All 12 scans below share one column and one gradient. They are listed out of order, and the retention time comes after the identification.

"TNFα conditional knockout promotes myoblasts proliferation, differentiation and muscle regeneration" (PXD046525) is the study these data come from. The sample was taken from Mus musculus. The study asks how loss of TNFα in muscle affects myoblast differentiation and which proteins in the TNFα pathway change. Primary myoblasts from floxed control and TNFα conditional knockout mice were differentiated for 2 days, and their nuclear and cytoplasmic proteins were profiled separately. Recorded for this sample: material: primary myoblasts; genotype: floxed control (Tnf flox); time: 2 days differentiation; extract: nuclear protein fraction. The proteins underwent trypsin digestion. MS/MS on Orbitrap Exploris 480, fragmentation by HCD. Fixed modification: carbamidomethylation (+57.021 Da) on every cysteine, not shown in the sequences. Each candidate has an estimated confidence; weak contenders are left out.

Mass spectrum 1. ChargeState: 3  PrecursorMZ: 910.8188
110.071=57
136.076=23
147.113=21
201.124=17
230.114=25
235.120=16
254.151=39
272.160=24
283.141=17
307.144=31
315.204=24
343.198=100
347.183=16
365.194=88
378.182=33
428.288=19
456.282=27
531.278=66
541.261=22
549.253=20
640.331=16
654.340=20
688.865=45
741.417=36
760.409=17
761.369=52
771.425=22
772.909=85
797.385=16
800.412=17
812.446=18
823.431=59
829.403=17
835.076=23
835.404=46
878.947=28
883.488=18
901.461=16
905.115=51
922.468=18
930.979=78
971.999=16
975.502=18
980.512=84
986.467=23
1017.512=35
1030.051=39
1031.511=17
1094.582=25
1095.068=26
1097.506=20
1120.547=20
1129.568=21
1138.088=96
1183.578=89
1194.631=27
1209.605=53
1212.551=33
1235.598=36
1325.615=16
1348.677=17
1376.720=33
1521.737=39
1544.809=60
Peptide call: LSAAISEVVSQTPAPSTHAAAPLPGTEK (0.99)
Annotation: 110.07 [Imm-H] | 147.11 [y1+] | 201.12 [b2+] | 230.11 [internal-QT] | 254.15 [b3-H2O+] | 272.16 [b3+] | 315.20 [a4+] | 343.20 [b4+] | 428.29 [a5+] | 456.28 [b5+] | 531.28 [y5+] | 640.33 [y13++] | 654.34 [b7-H2O+] | 688.87 [y14++] | 741.42 [y7+] | 771.43 [b8+] | 772.91 [y16++] | 812.45 [y8+] | 823.43 [y17++] | 878.95 [y18-NH3++] | 883.49 [y9+] | 922.47 [y19-NH3++] | 930.98 [y19++] | 972.00 [y20-NH3++] | 980.51 [y20++] | 1030.05 [y21++] | 1129.57 [y23-NH3++] | 1138.09 [y23++] | 1194.63 [y24++] | 1376.72 [y14+] | 1544.81 [y16+]
RT: 59.5 min

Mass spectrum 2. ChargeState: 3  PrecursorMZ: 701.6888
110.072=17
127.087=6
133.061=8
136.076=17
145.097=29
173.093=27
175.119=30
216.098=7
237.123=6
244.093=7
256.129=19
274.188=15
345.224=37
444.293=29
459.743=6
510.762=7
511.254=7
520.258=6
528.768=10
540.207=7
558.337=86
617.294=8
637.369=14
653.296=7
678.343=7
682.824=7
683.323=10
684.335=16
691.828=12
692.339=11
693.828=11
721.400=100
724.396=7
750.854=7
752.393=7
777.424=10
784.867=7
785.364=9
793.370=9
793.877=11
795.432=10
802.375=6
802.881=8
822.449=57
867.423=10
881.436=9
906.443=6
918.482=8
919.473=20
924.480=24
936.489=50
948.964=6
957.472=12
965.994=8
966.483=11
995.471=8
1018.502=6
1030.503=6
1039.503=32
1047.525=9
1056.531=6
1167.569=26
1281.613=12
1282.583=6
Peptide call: ATTLLHSAEDQNTYNVAVR (0.99)
Annotation: 110.07 [Imm-H] | 136.08 [Imm-Y] | 145.10 [a2+] | 173.09 [b2+] | 175.12 [y1+] | 216.10 [internal-NT] | 244.09 [internal-DQ] | 256.13 [b3-H2O+] | 274.19 [y2+] | 345.22 [y3+] | 444.29 [y4+] | 459.74 [y8-H2O++] | 511.25 [b10-H2O++] | 520.26 [b10++] | 558.34 [y5+] | 637.37 [b6+] | 682.82 [b13-H2O++] | 683.32 [b13-NH3++] | 691.83 [b13++] | 721.40 [y6+] | 724.40 [b7+] | 777.42 [b8-H2O+] | 793.37 [y14-H2O++] | 793.88 [y14-H2O++ iso1] | 795.43 [b8+] | 802.38 [y14++] | 802.88 [y14++ iso1] | 822.45 [y7+] | 906.44 [b17-H2O++] | 918.48 [y8-H2O+] | 919.47 [y8-NH3+] | 924.48 [b9+] | 936.49 [y8+] | 957.47 [y17-NH3++] | 965.99 [y17++] | 1039.50 [b10+] | 1047.53 [y9-NH3+] | 1167.57 [b11+] | 1281.61 [b12+]
RT: 38.5 min

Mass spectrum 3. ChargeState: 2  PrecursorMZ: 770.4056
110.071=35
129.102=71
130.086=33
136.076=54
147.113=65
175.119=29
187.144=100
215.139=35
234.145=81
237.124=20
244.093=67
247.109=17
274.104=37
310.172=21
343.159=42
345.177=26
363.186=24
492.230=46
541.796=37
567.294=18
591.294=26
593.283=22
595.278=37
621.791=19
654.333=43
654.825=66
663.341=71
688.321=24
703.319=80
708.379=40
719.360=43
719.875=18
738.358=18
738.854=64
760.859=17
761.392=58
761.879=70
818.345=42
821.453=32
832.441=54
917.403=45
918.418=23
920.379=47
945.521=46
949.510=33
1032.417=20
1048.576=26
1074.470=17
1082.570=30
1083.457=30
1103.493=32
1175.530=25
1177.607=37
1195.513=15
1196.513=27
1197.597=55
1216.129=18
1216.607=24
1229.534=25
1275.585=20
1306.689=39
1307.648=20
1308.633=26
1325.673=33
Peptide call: TIQDHLLQVEESK (0.99)
Annotation: 110.07 [Imm-H] | 129.10 [y1-H2O+] | 130.09 [y1-NH3+] | 147.11 [y1+] | 187.14 [a2+] | 215.14 [b2+] | 234.15 [y2+] | 244.09 [internal-QD] | 345.18 [y3-H2O+] | 363.19 [y3+] | 492.23 [y4+] | 541.80 [y9++] | 591.29 [y5+] | 595.28 [b5+] | 654.33 [y11-H2O++] | 654.83 [y11-NH3++] | 663.34 [y11++] | 708.38 [b6+] | 719.36 [y6+] | 719.88 [y12++] | 761.39 [p-H2O++] | 761.88 [p-NH3++] | 821.45 [b7+] | 832.44 [y7+] | 945.52 [y8+] | 949.51 [b8+] | 1048.58 [b9+] | 1082.57 [y9+] | 1177.61 [b10+] | 1197.60 [y10+] | 1306.69 [b11+] | 1307.65 [y11-H2O+] | 1308.63 [y11-NH3+] | 1325.67 [y11+]
RT: 37.4 min

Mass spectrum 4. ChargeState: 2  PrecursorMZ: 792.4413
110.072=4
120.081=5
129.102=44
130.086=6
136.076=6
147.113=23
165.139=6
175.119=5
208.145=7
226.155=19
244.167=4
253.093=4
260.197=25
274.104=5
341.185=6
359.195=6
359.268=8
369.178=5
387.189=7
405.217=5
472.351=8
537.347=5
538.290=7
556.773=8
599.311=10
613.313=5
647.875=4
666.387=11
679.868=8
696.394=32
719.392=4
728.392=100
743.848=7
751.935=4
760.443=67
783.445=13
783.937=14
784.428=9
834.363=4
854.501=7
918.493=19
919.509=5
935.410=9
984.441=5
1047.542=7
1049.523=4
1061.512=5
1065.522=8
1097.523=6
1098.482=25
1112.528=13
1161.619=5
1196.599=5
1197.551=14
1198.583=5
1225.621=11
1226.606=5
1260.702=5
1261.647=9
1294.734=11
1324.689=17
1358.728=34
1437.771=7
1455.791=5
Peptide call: KPPTLEPSM[Oxidation]DIVLK (0.99)
Annotation: 129.10 [y1-H2O+] | 130.09 [y1-NH3+] | 147.11 [y1+] | 208.15 [b2-H2O+] | 226.16 [b2+] | 260.20 [y2+] | 359.27 [y3+] | 472.35 [y4+] | 537.35 [b5+] | 538.29 [internal-PPTLE] | 556.77 [b10++] | 613.31 [b11++] | 666.39 [b6+] | 679.87 [y12++] | 696.39 [y13-CH4SO++] | 719.39 [b13++] | 728.39 [y13++] | 760.44 [p-CH4SO++] | 783.45 [p-H2O++] | 783.94 [p-NH3++] | 854.50 [y8-CH4SO+] | 918.49 [y8+] | 1047.54 [y9+] | 1112.53 [b10+] | 1161.62 [b11-CH4SO+] | 1225.62 [b11+] | 1294.73 [y12-CH4SO+] | 1324.69 [b12+] | 1358.73 [y12+] | 1437.77 [b13+] | 1455.79 [y13+]
RT: 44.3 min

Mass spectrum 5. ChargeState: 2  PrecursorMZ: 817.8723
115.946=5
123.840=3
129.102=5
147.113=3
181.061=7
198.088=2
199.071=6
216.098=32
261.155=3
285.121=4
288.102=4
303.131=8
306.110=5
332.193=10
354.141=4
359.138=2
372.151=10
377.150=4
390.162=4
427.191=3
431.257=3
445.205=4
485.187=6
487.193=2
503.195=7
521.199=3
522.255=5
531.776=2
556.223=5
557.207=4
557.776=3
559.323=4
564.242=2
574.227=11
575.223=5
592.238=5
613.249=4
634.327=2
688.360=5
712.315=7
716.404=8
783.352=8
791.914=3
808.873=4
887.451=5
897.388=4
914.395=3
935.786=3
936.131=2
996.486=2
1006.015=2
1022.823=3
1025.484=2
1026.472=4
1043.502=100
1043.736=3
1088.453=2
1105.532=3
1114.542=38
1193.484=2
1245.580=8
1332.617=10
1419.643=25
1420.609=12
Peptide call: SQSSMAPEEEQVANK (0.99)
Annotation: 129.10 [y1-H2O+] | 147.11 [y1+] | 198.09 [b2-H2O+] | 199.07 [b2-NH3+] | 216.10 [b2+] | 261.16 [y2+] | 285.12 [b3-H2O+] | 288.10 [internal-SSM-H2O] | 303.13 [b3+] | 306.11 [internal-SSM] | 332.19 [y3+] | 372.15 [b4-H2O+] | 377.15 [internal-SSMA] | 390.16 [b4+] | 431.26 [y4+] | 485.19 [internal-PEEE] | 503.20 [b5-H2O+] | 521.20 [b5+] | 522.26 [y9++] | 557.78 [y10++] | 559.32 [y5+] | 564.24 [a6+] | 574.23 [b6-H2O+] | 592.24 [b6+] | 613.25 [internal-PEEEQ] | 688.36 [y6+] | 712.32 [internal-PEEEQV] | 808.87 [p-H2O++] | 1025.48 [y9-H2O+] | 1026.47 [y9-NH3+] | 1043.50 [y9+] | 1114.54 [y10+] | 1245.58 [y11+] | 1332.62 [y12+] | 1419.64 [y13+]
RT: 15.1 min

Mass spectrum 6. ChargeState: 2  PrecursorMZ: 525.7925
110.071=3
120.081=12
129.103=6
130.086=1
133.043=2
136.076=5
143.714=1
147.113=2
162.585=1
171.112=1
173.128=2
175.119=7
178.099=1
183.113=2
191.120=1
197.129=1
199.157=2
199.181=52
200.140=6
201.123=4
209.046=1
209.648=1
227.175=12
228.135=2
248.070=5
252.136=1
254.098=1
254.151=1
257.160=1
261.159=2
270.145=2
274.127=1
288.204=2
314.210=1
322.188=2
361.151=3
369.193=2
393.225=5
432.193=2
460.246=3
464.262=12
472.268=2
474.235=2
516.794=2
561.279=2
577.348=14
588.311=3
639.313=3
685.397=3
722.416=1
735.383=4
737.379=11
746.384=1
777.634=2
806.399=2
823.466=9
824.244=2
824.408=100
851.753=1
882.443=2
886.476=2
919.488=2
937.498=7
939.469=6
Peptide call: LISCLAAFR (0.99)
Annotation: 120.08 [Imm-F] | 133.04 [Imm-C(cam)] | 173.13 [internal-IS-CO] | 175.12 [y1+] | 183.11 [internal-IS-H2O] | 199.18 [a2+] | 201.12 [internal-IS] | 227.18 [b2+] | 248.07 [internal-SC] | 314.21 [b3+] | 322.19 [y2+] | 369.19 [y6++] | 393.23 [y3+] | 432.19 [internal-SCLA] | 460.25 [y8-H2O++] | 464.26 [y4+] | 474.24 [b4+] | 516.79 [p-H2O++] | 577.35 [y5+] | 737.38 [y6+] | 806.40 [y7-H2O+] | 824.41 [y7+] | 919.49 [y8-H2O+] | 937.50 [y8+]
Probably co-isolated: IGFFQGDIR (2+, m/z 526.78): 171.11 [b2+] | 288.20 [y2+] | 588.31 [y5+] | 735.38 [y6+] | 882.44 [y7+] | 939.47 [y8+]
RT: 56.7 min

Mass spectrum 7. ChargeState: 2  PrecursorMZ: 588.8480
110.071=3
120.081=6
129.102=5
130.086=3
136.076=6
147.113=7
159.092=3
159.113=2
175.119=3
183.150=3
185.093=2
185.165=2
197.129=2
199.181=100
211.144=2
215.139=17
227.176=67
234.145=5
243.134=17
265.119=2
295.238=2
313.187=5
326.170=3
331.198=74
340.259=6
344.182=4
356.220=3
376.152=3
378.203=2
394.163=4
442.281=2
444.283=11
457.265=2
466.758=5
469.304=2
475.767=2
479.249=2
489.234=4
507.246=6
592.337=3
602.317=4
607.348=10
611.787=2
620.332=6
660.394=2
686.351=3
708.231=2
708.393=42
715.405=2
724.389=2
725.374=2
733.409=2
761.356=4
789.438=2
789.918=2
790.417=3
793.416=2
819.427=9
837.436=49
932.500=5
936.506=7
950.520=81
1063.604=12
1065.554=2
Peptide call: LLLETYLPSK (0.99)
Annotation: 129.10 [y1-H2O+] | 130.09 [y1-NH3+] | 136.08 [Imm-Y] | 147.11 [y1+] | 183.15 [internal-LP-CO] | 185.09 [internal-PS] | 199.18 [a2+] | 211.14 [internal-LP] | 227.18 [b2+] | 234.15 [y2+] | 265.12 [internal-TY] | 313.19 [y3-H2O+] | 326.17 [internal-LET-H2O] | 331.20 [y3+] | 340.26 [b3+] | 344.18 [internal-LET] | 356.22 [internal-LLE] | 376.15 [internal-ETY-H2O] | 378.20 [internal-TYL] | 394.16 [internal-ETY] | 444.28 [y4+] | 457.27 [internal-LLET] | 466.76 [y8-H2O++] | 469.30 [b4+] | 475.77 [y8++] | 507.25 [internal-LETY] | 607.35 [y5+] | 708.39 [y6+] | 715.41 [b6-H2O+] | 733.41 [b6+] | 819.43 [y7-H2O+] | 837.44 [y7+] | 950.52 [y8+] | 1063.60 [y9+]
Probably co-isolated: LEFESLEALK (2+, m/z 589.82): 243.13 [b2+] | 660.39 [y6+] | 789.44 [y7+] | 936.51 [y8+] | 1065.55 [y9+]
RT: 65.7 min

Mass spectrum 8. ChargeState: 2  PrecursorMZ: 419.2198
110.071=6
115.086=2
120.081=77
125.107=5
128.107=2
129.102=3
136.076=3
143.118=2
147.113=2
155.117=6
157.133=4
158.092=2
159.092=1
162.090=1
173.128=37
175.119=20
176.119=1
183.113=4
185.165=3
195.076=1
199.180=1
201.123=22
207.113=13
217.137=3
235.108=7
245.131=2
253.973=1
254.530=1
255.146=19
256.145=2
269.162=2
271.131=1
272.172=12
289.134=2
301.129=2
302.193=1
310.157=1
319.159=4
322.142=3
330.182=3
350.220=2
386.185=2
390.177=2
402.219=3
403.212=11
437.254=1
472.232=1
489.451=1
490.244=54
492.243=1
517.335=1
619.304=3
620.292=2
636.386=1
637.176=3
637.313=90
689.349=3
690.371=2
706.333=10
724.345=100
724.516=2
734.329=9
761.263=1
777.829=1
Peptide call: LSFSMPR (0.99)
Annotation: 120.08 [Imm-F] | 158.09 [y1-NH3+] | 173.13 [a2+] | 175.12 [y1+] | 183.11 [b2-H2O+] | 201.12 [b2+] | 207.11 [internal-SF-CO] | 235.11 [internal-SF] | 255.15 [y2-NH3+] | 272.17 [y2+] | 310.16 [y5-H2O++] | 319.16 [y5++] | 322.14 [internal-SFS] | 330.18 [b3-H2O+] | 386.19 [y3-NH3+] | 403.21 [y3+] | 472.23 [y4-H2O+] | 490.24 [y4+] | 619.30 [y5-H2O+] | 620.29 [y5-NH3+] | 637.31 [y5+] | 706.33 [y6-H2O+] | 724.35 [y6+]
RT: 46.1 min

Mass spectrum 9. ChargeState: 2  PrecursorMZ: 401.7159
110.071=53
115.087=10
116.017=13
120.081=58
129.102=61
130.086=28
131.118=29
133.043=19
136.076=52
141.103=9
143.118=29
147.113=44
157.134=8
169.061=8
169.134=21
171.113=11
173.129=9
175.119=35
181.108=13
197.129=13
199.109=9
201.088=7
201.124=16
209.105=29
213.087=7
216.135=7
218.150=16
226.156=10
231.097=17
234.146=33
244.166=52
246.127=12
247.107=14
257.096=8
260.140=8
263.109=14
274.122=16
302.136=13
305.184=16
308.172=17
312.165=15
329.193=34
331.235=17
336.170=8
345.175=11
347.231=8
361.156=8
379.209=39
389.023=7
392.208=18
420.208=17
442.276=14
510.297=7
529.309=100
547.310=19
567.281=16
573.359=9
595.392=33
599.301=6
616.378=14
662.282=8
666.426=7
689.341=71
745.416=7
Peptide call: ICSLPGR (0.98)
Annotation: 133.04 [Imm-C(cam)] | 175.12 [y1+] | 246.13 [a2+] | 274.12 [b2+] | 312.17 [y3-NH3+] | 329.19 [y3+] | 336.17 [y6-H2O++] | 345.18 [y6++] | 361.16 [b3+] | 442.28 [y4+] | 529.31 [y5+] | 689.34 [y6+]
Probably co-isolated: AHVAPCFDASK (3+, m/z 401.53): 147.11 [y1+] | 209.11 [b2+] | 234.15 [y2+] | 305.18 [y3+] | 308.17 [b3+] | 379.21 [b4+] | 420.21 [y4+] | 567.28 [y5+]
RT: 16.0 min

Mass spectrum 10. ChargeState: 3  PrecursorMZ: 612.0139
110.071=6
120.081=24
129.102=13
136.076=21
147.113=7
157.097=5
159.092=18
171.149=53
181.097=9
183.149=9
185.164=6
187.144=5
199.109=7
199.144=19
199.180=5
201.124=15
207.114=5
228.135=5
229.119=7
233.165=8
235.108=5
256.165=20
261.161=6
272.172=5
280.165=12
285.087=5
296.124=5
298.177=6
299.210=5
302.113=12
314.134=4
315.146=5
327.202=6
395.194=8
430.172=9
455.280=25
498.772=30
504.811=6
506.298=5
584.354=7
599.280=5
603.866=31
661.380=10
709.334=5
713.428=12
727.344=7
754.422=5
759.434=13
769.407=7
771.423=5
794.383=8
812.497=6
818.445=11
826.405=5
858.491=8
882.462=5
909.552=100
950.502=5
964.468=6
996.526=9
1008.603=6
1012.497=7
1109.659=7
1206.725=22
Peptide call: VVGAWDPTVPVAEIKPR (0.99)
Annotation: 129.10 [internal-VG-CO] | 157.10 [internal-VG] | 159.09 [Imm-W] | 171.15 [a2+] | 181.10 [internal-PT-H2O] | 199.11 [internal-PT] | 199.14 [b2+] | 201.12 [internal-TV] | 228.14 [internal-VGA] | 256.17 [b3+] | 272.17 [y2+] | 280.17 [internal-PTV-H2O] | 296.12 [internal-DPT-H2O] | 298.18 [internal-PTV] | 299.21 [a4+] | 302.11 [internal-WD] | 314.13 [internal-DPT] | 315.15 [internal-GAW] | 327.20 [b4+] | 430.17 [internal-GAWD] | 455.28 [y8++] | 504.81 [y9++] | 603.87 [y11++] | 661.38 [y12++] | 713.43 [y6+] | 754.42 [y13++] | 812.50 [y7+] | 818.45 [y15++] | 826.41 [b8+] | 909.55 [y8+] | 1008.60 [y9+] | 1109.66 [y10+] | 1206.73 [y11+]
RT: 64.1 min

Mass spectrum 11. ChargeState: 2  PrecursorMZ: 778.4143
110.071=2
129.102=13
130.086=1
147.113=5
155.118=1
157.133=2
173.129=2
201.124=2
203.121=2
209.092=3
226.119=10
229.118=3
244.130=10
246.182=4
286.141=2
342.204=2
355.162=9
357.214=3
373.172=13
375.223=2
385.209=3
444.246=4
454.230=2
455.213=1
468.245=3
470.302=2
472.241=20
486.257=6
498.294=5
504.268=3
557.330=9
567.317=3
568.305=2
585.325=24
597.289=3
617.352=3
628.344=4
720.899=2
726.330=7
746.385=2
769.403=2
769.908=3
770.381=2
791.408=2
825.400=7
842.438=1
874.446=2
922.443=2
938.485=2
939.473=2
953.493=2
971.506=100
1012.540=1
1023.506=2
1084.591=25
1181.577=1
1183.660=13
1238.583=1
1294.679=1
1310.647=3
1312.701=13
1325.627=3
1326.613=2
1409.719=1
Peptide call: DKEVIPQEIEEVK (0.99)
Annotation: 129.10 [y1-H2O+] | 130.09 [y1-NH3+] | 147.11 [y1+] | 201.12 [internal-EV-CO] | 226.12 [b2-H2O+] | 229.12 [internal-EV] | 244.13 [b2+] | 246.18 [y2+] | 342.20 [internal-EVI] | 355.16 [b3-H2O+] | 357.21 [y3-H2O+] | 373.17 [b3+] | 375.22 [y3+] | 444.25 [a4+] | 454.23 [b4-H2O+] | 455.21 [b4-NH3+] | 468.25 [internal-IPQE] | 470.30 [internal-KEVI] | 472.24 [b4+] | 486.26 [y8++] | 504.27 [y4+] | 557.33 [a5+] | 567.32 [b5-H2O+] | 585.33 [b5+] | 597.29 [internal-PQEIE] | 617.35 [y5+] | 720.90 [y12++] | 726.33 [internal-PQEIEE] | 769.40 [p-H2O++] | 769.91 [p-NH3++] | 874.45 [y7+] | 939.47 [b8+] | 953.49 [y8-H2O+] | 971.51 [y8+] | 1084.59 [y9+] | 1183.66 [y10+] | 1294.68 [y11-H2O+] | 1310.65 [b11+] | 1312.70 [y11+] | 1409.72 [b12+]
RT: 41.1 min

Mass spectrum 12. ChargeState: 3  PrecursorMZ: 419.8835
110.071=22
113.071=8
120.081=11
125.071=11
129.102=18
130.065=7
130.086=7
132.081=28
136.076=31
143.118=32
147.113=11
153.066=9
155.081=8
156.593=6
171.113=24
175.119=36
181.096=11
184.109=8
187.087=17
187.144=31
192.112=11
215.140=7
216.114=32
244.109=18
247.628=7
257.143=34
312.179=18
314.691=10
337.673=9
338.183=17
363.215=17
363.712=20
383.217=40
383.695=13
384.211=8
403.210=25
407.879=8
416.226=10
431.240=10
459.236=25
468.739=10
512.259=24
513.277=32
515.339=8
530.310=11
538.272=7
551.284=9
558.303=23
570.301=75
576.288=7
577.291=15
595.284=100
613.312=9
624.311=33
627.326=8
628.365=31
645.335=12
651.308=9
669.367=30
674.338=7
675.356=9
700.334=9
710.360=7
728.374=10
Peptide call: [Gln->pyro-Glu]-QPLHVSTEAHR (0.99)
Annotation: 110.07 [Imm-H] | 156.59 [y2++] | 175.12 [y1+] | 181.10 [a2+] | 192.11 [y3++] | 247.63 [y4-H2O++] | 312.18 [y2+] | 383.22 [y3+] | 431.24 [a4+] | 459.24 [b4+] | 468.74 [y8++] | 512.26 [y4+] | 530.31 [a5+] | 558.30 [b5+] | 613.31 [y5+] | 627.33 [b6-H2O+] | 645.34 [b6+] | 700.33 [y6+] | 728.37 [b7-H2O+]
Probably co-isolated: GLVGPPGSR (2+, m/z 420.24): 171.11 [b2+] | 416.23 [y4+] | 513.28 [y5+] | 570.30 [y6+] | 669.37 [y7+]
RT: 18.9 min